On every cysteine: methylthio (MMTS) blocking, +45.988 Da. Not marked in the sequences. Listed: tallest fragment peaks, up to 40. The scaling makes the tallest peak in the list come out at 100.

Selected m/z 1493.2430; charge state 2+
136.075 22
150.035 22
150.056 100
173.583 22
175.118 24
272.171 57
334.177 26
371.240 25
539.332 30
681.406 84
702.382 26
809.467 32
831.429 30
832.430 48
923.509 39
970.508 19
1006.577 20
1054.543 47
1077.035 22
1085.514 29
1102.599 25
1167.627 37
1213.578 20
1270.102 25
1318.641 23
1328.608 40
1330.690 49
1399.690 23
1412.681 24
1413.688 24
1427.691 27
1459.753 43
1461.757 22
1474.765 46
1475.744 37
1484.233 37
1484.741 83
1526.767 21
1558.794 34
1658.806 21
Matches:
  AVYLGELSHDQDVVEYIMNQPNVVPR - high, 99%
Calculated monoisotopic mass: 2984.4702 Da
Mass error: +0.4 ppm
Explained intensity: 62%
Backbone bonds with an ion: 18 of 25
Organism: Mus musculus
Ion assignments:
136.08: Imm-Y
175.12: y1
272.17: y2
334.18: b3
371.24: y3
681.41: y6
809.47: y7
923.51: y8
970.51: b9
1054.54: y9
1077.04: y18++
1085.51: b10
1167.63: y10
1213.58: b11
1270.10: y22++
1328.61: b12
1330.69: y11
1399.69: y24-NH3++
1427.69: b13
1459.75: y12
1484.23: prec-H2O++
1484.74: prec-NH3++
1526.77: b14
1558.79: y13

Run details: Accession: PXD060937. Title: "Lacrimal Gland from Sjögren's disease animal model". Sample: Mus musculus. Conditions of this sample: material: lacrimal gland; strain: NOR/LtJ (NOD-derived); health: Sjögren's disease model (dry eye); time: 38 weeks of age; extract: urea lysate, S-Trap tryptic digest. The enzyme used for digestion was trypsin. Acquired on Orbitrap Fusion ETD with HCD.